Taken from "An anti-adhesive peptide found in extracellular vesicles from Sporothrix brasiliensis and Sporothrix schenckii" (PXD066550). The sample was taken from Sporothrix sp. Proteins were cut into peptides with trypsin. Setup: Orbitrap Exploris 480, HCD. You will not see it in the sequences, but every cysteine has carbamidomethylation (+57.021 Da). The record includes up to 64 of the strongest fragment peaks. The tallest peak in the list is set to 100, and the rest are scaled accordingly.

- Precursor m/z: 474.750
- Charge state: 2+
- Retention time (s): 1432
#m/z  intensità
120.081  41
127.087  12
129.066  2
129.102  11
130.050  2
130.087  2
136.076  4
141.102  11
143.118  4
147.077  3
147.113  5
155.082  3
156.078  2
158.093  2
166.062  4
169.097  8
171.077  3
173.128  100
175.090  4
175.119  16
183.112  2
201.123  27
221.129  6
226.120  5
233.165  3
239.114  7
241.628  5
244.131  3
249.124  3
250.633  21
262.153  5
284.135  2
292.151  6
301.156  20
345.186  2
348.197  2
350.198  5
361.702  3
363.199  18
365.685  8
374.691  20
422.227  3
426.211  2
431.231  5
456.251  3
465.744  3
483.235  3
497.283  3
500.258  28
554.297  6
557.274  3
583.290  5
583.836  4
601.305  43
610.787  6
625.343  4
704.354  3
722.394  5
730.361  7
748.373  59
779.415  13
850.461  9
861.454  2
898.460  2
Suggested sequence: SLFTHTSR, probability 0.99
Elemental formula: C41H65N13O13; Intensity explained: 74%; Bond coverage: 7 of 7; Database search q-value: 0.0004
Interpreted peaks: 120.081 is immonium F, 158.093 is y1-NH3, 173.128 is a2, 175.119 is y1, 183.112 is b2-H2O, 201.123 is b2, 221.129 is internal FT-CO, 239.114 is internal TH, 241.628 is y4-H2O++, 249.124 is internal FT, 250.633 is y4++, 262.153 is y2, 292.151 is y5-H2O++, 301.156 is y5++, 345.186 is y3-H2O, 363.199 is y3, 365.685 is y6-H2O++, 374.691 is y6++, 422.227 is y7-H2O++, 431.231 is y7++, 465.744 is prec-H2O++, 483.235 is y4-NH3, 500.258 is y4, 583.290 is y5-H2O, 601.305 is y5, 730.361 is y6-H2O, 748.373 is y6, 861.454 is y7